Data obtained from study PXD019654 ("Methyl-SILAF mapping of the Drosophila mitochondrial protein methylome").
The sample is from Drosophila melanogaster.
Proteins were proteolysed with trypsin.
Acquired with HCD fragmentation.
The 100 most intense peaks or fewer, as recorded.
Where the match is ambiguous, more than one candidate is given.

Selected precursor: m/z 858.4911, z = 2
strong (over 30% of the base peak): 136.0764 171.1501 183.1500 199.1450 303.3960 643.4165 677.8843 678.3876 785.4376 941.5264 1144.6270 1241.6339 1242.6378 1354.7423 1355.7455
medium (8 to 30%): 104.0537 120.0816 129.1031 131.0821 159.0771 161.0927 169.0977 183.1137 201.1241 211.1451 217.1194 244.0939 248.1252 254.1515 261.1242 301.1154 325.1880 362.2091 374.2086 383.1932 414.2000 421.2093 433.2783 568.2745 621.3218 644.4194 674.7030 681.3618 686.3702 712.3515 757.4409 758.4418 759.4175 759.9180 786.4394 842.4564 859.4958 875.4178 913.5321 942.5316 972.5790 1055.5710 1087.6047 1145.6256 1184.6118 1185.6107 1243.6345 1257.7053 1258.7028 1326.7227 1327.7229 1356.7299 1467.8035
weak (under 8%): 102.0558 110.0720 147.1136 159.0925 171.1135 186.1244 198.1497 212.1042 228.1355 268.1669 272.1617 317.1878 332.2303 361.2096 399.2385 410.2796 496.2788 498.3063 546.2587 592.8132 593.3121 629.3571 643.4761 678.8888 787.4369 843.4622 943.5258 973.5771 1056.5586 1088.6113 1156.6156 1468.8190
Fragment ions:
129.10: y1-H2O
136.08: immonium Y
147.11: y1
171.15: a2
199.15: b2
254.15: internal LTG-H2O
268.17: internal PLG
272.16: internal LTG
332.23: y3
362.21: b3
374.21: internal YPL
383.19: internal PLGD
433.28: y4
496.28: internal PLGDI
643.42: y6
644.42: y6 iso1
677.88: y13^2+
678.39: y13^2+ iso1
678.89: y13^2+ iso2
758.44: y7
759.42: y14^2+
759.92: y14^2+ iso1
785.44: b15^2+
972.58: y9
973.58: y9 iso1
1087.60: y10
1088.61: y10 iso1
1144.63: y11
1145.63: y11 iso1
1257.71: y12
1258.70: y12 iso1
Interpretation: VVYPLGDITDPLTGKK (90%)
Elemental formula: C79H130N18O24
Calculated mass: 1714.9505 Da
Matched intensity: 41%
Bonds covered: 11 of 15
Protein: GEO07594p1 (mRpS17, Q9W199)
Residues: 79-94
Residues whose order the peaks leave open: I8-T9, P11-L12, G14-K15